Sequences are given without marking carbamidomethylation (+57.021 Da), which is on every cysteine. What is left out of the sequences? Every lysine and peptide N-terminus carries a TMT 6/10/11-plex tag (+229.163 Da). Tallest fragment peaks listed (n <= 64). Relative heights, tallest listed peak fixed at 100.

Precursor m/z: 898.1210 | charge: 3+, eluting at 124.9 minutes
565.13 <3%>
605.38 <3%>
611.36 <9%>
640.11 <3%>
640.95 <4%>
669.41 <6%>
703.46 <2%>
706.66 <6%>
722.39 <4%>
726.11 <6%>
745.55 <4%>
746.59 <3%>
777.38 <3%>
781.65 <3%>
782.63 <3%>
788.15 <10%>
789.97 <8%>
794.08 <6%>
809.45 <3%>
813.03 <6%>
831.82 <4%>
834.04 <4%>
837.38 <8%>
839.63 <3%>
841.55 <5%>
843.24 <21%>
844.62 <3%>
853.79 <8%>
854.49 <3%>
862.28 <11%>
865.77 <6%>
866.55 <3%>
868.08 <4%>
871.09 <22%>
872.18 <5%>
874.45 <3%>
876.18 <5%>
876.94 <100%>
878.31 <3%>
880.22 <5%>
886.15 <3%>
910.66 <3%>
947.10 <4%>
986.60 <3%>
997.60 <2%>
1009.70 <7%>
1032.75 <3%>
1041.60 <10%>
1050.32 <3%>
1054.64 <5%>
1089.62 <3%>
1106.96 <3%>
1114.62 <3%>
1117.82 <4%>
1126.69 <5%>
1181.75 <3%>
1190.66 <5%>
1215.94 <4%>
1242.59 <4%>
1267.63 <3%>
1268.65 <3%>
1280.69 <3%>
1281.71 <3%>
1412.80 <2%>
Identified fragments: y5 = 611.36; y8 = 986.60; y9 = 1114.62; y10 = 1242.59; y18++ = 1089.62; b5 = 839.63; b11++ = 789.97; y14-NH3++ = 862.28; b4-H2O = 722.39
Ranking:
1) REPQVNQQQLQQLM(+15.99)DMGFTR - 95%
Chemical formula: C110[13C]4H187N34[15N]O36S2 | Backbone bonds with an ion: 6 of 19 | Protein match: E3 ubiquitin-protein ligase HUWE1 (HUWE1, Q7Z6Z7) | Organism: Homo sapiens | Observed mass: 2691.341 Da

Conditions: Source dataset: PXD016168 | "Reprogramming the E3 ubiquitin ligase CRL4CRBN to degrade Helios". The analysed material came from Homo sapiens. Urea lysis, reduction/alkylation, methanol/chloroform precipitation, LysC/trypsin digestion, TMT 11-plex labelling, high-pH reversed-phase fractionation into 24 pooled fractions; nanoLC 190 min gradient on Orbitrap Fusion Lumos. Experimental condition: run type: fraction series; strain: Jurkat; material: cells; health: T-cell acute lymphoblastic leukemia cell line; time: 4 hours; tmt channels: vehicle (DMSO) x3, ALV1 1 µM, ALV2 1 µM; fraction: 21. The proteins underwent trypsin digestion. The spectra come from Orbitrap Fusion Lumos, and fragmentation was by CID. The fragment scans are low resolution (about ±0.5 m/z).